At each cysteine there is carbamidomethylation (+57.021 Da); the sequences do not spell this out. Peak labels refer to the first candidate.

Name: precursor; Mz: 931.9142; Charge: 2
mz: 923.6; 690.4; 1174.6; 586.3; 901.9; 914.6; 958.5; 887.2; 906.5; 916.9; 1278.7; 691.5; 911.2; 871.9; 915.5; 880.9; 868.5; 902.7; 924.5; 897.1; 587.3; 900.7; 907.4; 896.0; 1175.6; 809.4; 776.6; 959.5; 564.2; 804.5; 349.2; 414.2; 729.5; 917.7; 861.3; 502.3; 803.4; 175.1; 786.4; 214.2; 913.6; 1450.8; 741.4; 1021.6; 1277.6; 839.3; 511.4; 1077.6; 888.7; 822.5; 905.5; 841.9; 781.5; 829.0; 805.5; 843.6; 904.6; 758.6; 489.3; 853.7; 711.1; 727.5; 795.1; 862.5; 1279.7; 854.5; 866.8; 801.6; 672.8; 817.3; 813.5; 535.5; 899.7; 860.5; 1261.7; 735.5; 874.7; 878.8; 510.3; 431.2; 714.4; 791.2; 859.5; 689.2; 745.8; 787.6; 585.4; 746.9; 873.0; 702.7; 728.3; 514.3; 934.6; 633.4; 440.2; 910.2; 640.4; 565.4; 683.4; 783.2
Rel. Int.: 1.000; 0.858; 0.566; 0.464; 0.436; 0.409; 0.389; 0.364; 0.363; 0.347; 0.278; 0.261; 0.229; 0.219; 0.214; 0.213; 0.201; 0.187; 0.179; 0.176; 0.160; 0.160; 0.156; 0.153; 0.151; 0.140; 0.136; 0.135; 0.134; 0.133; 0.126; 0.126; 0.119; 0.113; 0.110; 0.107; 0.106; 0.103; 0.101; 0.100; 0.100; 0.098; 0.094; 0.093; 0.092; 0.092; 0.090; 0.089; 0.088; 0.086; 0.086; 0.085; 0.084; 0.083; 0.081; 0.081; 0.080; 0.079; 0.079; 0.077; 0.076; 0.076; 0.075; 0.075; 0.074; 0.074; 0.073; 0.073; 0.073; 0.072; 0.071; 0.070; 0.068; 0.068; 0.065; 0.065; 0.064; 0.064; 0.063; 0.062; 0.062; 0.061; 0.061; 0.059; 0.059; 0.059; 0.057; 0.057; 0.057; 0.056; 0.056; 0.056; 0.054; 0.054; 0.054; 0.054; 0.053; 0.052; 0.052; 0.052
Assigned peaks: 175.1 is y1 +R, 349.2 is y3 +SS, 633.4 is y6 +ANV, 690.4 is y7 +G, 804.5 is y8 +N, 905.5 is y9 +T, 1277.6 is y12 +QED, 214.2 is b2 +GR, 414.2 is b4 +AE, 586.3 is b6 +GD, 714.4 is b7 +Q, 843.6 is b8 +E, 958.5 is b9 +D, 431.2 is y4-NH3, 786.4 is y8-H2O, 587.3 is b6 M+1, 691.5 is y7 M+1, 787.6 is y8-H2O M+1, 805.5 is y8 M+1, 959.5 is b9 M+1
Candidates, best first:
  GRAEGDQEDTNGANVSSR, almost certain, 99%
Calculated mass: 1861.8151 Da
Precursor error: -0.7 ppm
Bond coverage: 11 of 17
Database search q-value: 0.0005
Neutral mass: 1861.814 Da
Residues the ladder does not order: G1-R2, A3-E4, G5-D6, A13-V15

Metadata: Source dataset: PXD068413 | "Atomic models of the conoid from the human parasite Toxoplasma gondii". Organism: Toxoplasma gondii. Digested with trypsin. Data were collected on Orbitrap Eclipse. Fragment m/z values are accurate only to about 0.5.